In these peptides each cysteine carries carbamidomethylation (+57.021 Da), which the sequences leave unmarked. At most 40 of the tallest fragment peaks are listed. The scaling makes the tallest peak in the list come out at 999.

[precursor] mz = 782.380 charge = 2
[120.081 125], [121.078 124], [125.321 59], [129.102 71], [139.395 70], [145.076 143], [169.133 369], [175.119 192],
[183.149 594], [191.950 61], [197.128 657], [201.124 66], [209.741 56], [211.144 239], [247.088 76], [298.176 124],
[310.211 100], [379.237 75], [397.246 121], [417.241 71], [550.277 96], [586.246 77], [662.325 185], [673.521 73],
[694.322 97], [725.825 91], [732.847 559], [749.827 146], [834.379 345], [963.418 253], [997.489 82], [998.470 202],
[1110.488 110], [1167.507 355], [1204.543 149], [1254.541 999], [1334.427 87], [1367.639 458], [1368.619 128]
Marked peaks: {"175.12": "y(1)+ +R", "417.24": "y(3)+ +IE", "662.33": "y(5)+ +NM", "834.38": "y(7)+ +GD", "963.42": "y(8)+ +E", "1110.49": "y(9)+ +F", "1167.51": "y(10)+ +G", "1254.54": "y(11)+ +S", "1367.64": "y(12)+ +I", "732.85": "y(13)++ +P", "197.13": "b(2)+ +VP", "310.21": "b(3)+ +I", "397.25": "b(4)+ +S", "379.24": "b(4)-H2O+", "998.47": "b(10)-H2O+", "169.13": "a(2)+", "183.15": "int PI-CO", "201.12": "int IS", "211.14": "int PI", "298.18": "int PIS", "120.08": "imm. F"}
Peptide: VPISGFEGDNMIER
Confidence in the match: secure
Modifications: none
Chemical formula: C67H106N18O23S
Calculated monoisotopic mass: 1562.7399 Da
Share of listed intensity explained: 79%
Observed mass: 1562.745 Da

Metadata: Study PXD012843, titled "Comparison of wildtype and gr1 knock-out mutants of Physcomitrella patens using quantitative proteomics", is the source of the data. Material from Physcomitrium patens was analysed. Enzyme: trypsin. The measurements used Q Exactive as the mass spectrometer and HCD for fragmentation.